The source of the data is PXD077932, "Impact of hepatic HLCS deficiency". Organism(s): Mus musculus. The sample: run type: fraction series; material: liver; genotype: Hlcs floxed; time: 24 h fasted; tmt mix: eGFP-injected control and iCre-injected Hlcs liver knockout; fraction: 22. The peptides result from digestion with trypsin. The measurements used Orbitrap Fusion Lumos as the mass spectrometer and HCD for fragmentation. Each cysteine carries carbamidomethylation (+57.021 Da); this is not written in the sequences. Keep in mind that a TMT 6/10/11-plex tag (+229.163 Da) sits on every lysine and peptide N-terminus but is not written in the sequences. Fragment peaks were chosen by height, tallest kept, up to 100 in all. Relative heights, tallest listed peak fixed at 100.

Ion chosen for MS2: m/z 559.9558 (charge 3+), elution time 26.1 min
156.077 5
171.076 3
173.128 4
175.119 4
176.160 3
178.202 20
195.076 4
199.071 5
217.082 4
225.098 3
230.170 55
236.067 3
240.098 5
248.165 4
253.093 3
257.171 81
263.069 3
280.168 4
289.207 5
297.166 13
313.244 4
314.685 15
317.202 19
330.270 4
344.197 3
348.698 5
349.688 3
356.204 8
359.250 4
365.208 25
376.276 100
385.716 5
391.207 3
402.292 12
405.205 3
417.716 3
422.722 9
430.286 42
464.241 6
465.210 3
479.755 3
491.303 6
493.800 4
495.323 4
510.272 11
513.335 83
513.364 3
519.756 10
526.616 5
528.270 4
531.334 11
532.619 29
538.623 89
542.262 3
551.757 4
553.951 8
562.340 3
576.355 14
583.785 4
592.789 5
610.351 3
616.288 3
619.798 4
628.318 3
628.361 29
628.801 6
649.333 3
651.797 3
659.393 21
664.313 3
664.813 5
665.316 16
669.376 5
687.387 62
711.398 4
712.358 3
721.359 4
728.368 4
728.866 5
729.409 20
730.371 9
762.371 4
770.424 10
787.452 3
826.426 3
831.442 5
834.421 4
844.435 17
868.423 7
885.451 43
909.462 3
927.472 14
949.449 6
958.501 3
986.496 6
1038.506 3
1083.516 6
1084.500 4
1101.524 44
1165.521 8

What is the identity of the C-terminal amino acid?
That is lysine (K).

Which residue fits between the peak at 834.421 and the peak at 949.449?
Gap of 115.028 observed, consistent with residue mass 115.027 for aspartate (D).

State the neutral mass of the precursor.
1676.846 Da [(m/z − 1.00728) × 3].

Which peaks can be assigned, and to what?
199.071 [int DT-18], 217.082 [int DT], 225.098 [int DH-28], 230.170 [tag ion], 253.093 [int DH], 257.171 [y2^2], 263.069 [int M(ox)D], 289.207 [a1], 314.685 [y3^2], 317.202 [b1], 356.204 [y4-18^2], 359.250 [y1-17], 365.208 [y4^2], 376.276 [y1], 402.292 [a2], 422.722 [y5^2], 430.286 [b2], 495.323 [y2-18], 513.335 [y2], 531.334 [a3], 538.623 [precursor-64^3], 551.757 [y7-17^2], 553.951 [precursor-18^3], 610.351 [y3-18], 628.361 [y3], 651.797 [b9^2], 659.393 [a4], 669.376 [b4-18], 687.387 [b4], 711.398 [y4-18], 729.409 [y4], 770.424 [b5-64], 826.426 [y5-18], 834.421 [b5], 844.435 [y5], 885.451 [b6-64], 927.472 [y6-64], 949.449 [b6], 986.496 [b7-64], 1101.524 [y7-18], 1165.521 [b8]

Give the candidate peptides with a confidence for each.
SIEQM(ox)DTDHK
Confidence: 0.99
Close rivals: none found